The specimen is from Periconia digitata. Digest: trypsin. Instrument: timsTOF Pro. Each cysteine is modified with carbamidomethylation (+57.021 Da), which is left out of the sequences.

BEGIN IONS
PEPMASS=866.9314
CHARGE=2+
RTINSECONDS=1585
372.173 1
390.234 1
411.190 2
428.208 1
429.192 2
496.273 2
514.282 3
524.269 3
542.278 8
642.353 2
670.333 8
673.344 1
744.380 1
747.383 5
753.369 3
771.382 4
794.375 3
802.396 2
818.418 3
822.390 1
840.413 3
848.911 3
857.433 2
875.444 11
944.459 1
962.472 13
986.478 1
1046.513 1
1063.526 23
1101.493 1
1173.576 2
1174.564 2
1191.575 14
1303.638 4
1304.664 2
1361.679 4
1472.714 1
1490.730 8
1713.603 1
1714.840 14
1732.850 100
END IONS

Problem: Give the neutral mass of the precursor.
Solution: Subtract 1.00728 from the m/z and multiply the result by 2: 1731.848 Da.

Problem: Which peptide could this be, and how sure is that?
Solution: ELEGLQTSGADEITAAK (high, 99%)

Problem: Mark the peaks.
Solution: 372.173 b(3), 390.234 y(4), 411.190 b(4)-H2O, 428.208 int EGLQ, 429.192 b(4), 514.282 a(5), 524.269 b(5)-H2O, 542.278 b(5), 670.333 b(6), 747.383 y(7), 753.369 b(7)-H2O, 771.382 b(7), 802.396 y(16)++, 818.418 y(8), 840.413 b(8)-H2O, 857.433 y(9)-H2O, 875.444 y(9), 944.459 y(10)-H2O, 962.472 y(10), 986.478 b(10), 1046.513 y(11)-NH3, 1063.526 y(11), 1101.493 b(11), 1173.576 y(12)-H2O, 1174.564 y(12)-NH3, 1191.575 y(12), 1304.664 y(13), 1361.679 y(14), 1472.714 y(15)-H2O, 1490.730 y(15), 1732.850 precursor

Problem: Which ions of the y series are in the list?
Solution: y4, y7, y8, y9, y10, y11, y12, y13, y14, y15 and y16.